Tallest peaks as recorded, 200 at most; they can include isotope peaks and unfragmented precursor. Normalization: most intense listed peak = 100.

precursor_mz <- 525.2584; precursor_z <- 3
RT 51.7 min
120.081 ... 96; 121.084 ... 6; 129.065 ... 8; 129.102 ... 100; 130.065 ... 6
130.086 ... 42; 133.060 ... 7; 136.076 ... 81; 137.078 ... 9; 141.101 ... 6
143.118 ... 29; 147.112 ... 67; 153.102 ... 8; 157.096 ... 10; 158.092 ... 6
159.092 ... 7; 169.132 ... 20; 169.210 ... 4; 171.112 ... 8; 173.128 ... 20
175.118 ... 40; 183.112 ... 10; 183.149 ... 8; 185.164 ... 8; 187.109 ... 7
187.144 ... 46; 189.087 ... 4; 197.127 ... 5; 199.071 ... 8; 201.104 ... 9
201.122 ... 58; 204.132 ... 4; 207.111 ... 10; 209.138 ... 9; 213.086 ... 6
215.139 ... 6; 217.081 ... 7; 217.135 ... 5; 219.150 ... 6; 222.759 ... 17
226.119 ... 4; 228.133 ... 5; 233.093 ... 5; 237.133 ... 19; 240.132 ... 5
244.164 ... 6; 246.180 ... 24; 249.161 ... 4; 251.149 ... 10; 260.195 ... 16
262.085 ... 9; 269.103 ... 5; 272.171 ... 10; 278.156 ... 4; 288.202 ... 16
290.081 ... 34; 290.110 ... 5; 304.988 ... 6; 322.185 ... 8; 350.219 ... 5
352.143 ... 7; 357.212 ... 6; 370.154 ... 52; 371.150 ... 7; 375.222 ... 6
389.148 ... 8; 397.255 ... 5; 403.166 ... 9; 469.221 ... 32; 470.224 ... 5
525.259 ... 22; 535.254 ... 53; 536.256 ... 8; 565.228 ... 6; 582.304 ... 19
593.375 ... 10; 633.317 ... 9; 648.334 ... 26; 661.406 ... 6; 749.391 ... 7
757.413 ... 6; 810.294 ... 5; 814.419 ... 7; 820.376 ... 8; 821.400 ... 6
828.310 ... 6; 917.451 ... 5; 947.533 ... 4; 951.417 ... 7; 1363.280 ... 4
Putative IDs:
1) TMHVLQDTIC[Carbamidomethyl]EVK (confidence 99%)
Mods: carbamidomethylation on C10
Elemental formula: C66H112N18O22S2
Monoisotopic mass: 1572.7640 Da
From protein: Protein TASOR 2 (Tasor2, Q5DTT3)
Stretches of unproven order: T1-M2, Q6-D7
Assigned peaks: y1-H2O+ = 129.102, y1-NH3+ = 130.086, y1+ = 147.112, b2+ = 233.093, y2+ = 246.180, int HVL = 350.219, b3-H2O+ = 352.143, y3-H2O+ = 357.212, b3+ = 370.154, y3+ = 375.222, int C[Carbamidomethyl]EV = 389.148, int IC[Carbamidomethyl]E = 403.166, b4+ = 469.221, b4+ M+1 = 470.224, p+++ = 525.259, y4+ = 535.254, y4+ M+1 = 536.256, b5+ = 582.304, y5+ = 648.334, y6+ = 749.391

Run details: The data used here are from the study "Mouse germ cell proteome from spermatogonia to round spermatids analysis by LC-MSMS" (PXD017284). The sample material stems from Mus musculus. Sample conditions: material: male germ cells; fraction: fraction 2. Proteolytic enzyme: trypsin. Instrument: Q Exactive HF, HCD.